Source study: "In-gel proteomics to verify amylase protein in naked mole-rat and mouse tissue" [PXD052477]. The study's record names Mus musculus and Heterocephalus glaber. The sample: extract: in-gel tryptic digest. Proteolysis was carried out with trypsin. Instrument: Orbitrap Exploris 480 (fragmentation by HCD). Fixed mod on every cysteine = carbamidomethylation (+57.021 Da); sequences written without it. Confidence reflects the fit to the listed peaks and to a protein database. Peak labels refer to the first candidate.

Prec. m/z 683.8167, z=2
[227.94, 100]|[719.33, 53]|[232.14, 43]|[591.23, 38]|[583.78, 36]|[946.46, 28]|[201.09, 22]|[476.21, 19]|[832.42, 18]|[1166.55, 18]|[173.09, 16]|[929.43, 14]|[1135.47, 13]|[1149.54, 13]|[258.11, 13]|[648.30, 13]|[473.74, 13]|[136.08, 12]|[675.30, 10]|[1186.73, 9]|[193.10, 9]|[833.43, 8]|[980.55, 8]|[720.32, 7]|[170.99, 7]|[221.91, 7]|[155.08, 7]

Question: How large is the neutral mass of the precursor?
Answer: 1365.619 Da [(m/z − 1.00728) × 2].

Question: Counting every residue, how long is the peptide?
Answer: Length: 12 residues.

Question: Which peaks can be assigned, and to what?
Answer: 136.08 -> imm Y; 173.09 -> a2; 201.09 -> b2; 232.14 -> y2; 258.11 -> b3; 473.74 -> y8++; 476.21 -> y4; 583.78 -> y10++; 591.23 -> y5; 648.30 -> b6; 675.30 -> parent-NH3++; 719.33 -> y6; 832.42 -> y7; 929.43 -> y8-NH3; 946.46 -> y8; 1135.47 -> b10; 1166.55 -> y10

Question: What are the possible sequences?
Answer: AEGYNLKDEDGR (0.99)

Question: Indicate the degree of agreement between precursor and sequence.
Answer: Theory gives m/z 683.8153; the error is then +2.0 ppm.

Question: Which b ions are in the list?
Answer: b2, b3, b6 and b10.